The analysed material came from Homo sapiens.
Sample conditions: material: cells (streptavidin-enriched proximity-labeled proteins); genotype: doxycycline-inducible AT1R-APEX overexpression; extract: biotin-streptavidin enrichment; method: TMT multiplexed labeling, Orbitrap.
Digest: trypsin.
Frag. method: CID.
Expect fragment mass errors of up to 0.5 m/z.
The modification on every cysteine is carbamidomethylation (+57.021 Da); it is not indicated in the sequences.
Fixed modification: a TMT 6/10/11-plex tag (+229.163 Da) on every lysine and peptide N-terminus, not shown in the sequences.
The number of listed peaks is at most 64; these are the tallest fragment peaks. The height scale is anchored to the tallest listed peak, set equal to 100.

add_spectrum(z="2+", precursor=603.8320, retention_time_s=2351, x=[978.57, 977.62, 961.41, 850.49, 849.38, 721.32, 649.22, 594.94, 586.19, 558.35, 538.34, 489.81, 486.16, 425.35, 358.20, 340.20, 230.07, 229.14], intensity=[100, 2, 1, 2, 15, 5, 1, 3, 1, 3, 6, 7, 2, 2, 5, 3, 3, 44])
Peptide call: LSQYQEPL (confidence 99%)
Modified residues: only the fixed ones; Monoisotopic mass: 1205.6495 Da; Share of listed intensity explained: 89%; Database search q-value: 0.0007; Species: Homo sapiens; Neutral mass: 1205.649 Da; Peptide ends: one end was not made by the enzyme; Residues whose order the peaks leave open: L1-Q3, P7-L8
Labelled peaks: 229.14 y2 | 340.20 y3-H2O | 358.20 y3 | 486.16 y4 | 558.35 b3 | 594.94 precursor-H2O++ | 721.32 b4 | 849.38 b5 | 850.49 b5 13C | 961.41 b6-NH3 | 978.57 b6